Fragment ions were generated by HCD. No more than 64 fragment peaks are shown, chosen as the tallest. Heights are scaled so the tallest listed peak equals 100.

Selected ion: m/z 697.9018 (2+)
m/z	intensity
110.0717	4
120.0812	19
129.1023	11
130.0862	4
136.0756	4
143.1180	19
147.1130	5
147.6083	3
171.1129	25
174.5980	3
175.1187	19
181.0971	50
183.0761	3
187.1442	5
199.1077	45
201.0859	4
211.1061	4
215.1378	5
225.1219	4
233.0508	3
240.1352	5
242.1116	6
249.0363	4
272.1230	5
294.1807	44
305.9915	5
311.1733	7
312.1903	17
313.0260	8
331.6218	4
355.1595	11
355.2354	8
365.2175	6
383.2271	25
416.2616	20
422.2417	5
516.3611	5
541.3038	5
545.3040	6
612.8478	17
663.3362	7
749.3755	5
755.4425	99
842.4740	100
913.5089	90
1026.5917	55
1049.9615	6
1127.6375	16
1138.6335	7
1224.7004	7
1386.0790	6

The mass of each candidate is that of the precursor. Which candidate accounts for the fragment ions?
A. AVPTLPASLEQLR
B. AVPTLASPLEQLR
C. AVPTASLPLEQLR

Candidate B: AVPTLASPLEQLR. In terms of matched b and y ions, the counts are 9 for A, 11 for B and 9 for C.

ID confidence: 0.99
Fragment ions: 143.1180 a2, 171.1129 b2, 175.1187 y1, 181.0971 internal-PT-H2O, 187.1442 internal-TL-CO, 199.1077 internal-PT, 215.1378 internal-TL, 294.1807 internal-PTL-H2O, 312.1903 internal-PTL, 383.2271 internal-PTLA, 416.2616 y3, 545.3040 y4, 612.8478 y11++, 755.4425 y6, 842.4740 y7, 913.5089 y8, 1026.5917 y9, 1127.6375 y10, 1224.7004 y11